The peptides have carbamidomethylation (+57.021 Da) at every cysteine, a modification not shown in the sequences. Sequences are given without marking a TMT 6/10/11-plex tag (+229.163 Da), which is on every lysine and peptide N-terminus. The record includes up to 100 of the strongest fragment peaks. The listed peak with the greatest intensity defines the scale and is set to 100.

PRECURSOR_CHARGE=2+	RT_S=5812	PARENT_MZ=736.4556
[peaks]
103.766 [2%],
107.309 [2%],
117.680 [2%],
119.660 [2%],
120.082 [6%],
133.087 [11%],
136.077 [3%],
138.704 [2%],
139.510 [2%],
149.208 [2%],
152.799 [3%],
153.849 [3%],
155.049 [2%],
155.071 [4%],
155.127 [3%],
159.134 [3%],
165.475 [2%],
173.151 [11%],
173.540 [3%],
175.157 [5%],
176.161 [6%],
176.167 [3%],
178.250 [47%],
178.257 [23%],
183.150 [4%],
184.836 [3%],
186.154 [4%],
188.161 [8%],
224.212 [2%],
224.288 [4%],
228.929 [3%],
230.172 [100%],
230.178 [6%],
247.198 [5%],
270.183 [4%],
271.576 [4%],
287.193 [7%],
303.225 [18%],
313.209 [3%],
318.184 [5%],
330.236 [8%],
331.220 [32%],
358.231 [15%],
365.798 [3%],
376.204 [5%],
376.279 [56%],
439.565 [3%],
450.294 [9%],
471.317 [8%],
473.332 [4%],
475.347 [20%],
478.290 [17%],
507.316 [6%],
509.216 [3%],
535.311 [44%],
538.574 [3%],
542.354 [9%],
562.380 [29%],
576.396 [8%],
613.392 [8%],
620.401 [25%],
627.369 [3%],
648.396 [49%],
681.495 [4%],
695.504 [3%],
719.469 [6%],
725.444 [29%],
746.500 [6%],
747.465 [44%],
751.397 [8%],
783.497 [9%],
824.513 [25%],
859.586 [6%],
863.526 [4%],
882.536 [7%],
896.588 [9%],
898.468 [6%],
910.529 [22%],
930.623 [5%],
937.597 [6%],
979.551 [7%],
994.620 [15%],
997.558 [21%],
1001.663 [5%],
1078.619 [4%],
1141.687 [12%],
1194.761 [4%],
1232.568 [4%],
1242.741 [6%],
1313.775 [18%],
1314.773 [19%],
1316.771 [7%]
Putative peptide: TFGIVYSVK
Confidence: 99%
PTMs: only the fixed ones
Formula: C65[13C]8H116N12[15N]2O17
Precursor mass error: +7.8 ppm
Matched intensity: 61%
Cleavages seen: 8 of 8
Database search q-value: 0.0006
From protein: CRISPR-associated protein, CT1132 family (Dhaf_3938, B8FSG4)
Observed mass: 1470.897 Da
Fragment ions: Imm-F at 120.082; Imm-Y at 136.077; intact tag at 230.172; internal GIV at 270.183; a1 at 303.225; internal FGI at 318.184; b1 at 331.220; y1 at 376.279; a2 at 450.294; y2 at 475.347; b2 at 478.290; a3 at 507.316; b3 at 535.311; y3 at 562.380; a4 at 620.401; b4 at 648.396; a5 at 719.469; y4 at 725.444; b5 at 747.465; y5 at 824.513; a6 at 882.536; b6 at 910.529; y6 at 937.597; b7-H2O at 979.551; y7 at 994.620; b7 at 997.558; b8-H2O at 1078.619; y8 at 1141.687

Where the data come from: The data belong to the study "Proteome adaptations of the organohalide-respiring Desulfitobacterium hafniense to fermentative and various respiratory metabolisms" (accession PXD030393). Sample: Desulfitobacterium hafniense DCB-2. The sample: strain: DCB-2; material: cells; extract: OFF-Gel peptide fraction; fraction: 12. The protease used was trypsin. For these measurements the instrument was Orbitrap Fusion Lumos and fragmentation was done by HCD.